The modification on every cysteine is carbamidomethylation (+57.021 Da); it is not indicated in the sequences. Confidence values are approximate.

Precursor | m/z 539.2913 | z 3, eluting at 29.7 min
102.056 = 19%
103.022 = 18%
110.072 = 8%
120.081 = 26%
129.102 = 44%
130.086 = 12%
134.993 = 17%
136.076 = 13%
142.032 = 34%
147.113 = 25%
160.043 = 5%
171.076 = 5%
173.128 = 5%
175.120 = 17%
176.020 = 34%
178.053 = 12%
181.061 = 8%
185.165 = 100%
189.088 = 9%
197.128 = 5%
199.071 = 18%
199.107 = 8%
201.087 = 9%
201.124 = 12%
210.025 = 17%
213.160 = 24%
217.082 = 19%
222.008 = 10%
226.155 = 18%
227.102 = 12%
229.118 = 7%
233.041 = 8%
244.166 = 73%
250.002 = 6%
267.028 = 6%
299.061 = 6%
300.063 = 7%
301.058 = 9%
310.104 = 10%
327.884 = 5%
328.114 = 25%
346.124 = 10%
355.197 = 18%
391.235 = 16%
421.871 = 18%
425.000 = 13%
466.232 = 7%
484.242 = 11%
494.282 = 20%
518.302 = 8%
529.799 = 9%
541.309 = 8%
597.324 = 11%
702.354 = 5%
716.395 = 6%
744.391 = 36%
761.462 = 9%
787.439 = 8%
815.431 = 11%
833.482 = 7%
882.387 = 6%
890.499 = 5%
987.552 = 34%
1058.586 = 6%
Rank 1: LVESEAPEKEIFPK (99%)
PTMs: none | Precursor mass error: +1.0 ppm | Intensity explained: 56%
What each peak is: 102.056 -> immonium E, 120.081 -> immonium F, 129.102 -> y1-H2O, 130.086 -> y1-NH3, 147.113 -> y1, 185.165 -> a2, 213.160 -> b2, 226.155 -> y2-H2O, 244.166 -> y2, 328.114 -> ESE-H2O internal, 346.124 -> ESE internal, 355.197 -> PEK internal, 391.235 -> y3, 484.242 -> PEKE internal, 494.282 -> y8++, 518.302 -> KEIF internal, 529.799 -> y9++, 597.324 -> PEKEI internal, 702.354 -> y12++, 744.391 -> PEKEIF internal, 761.462 -> y6, 890.499 -> y7, 987.552 -> y8, 1058.586 -> y9

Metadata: Species sampled: Homo sapiens. Conditions of this sample: material: ejaculated spermatozoa. The peptides come from proteins digested with trypsin. Fragmented using HCD.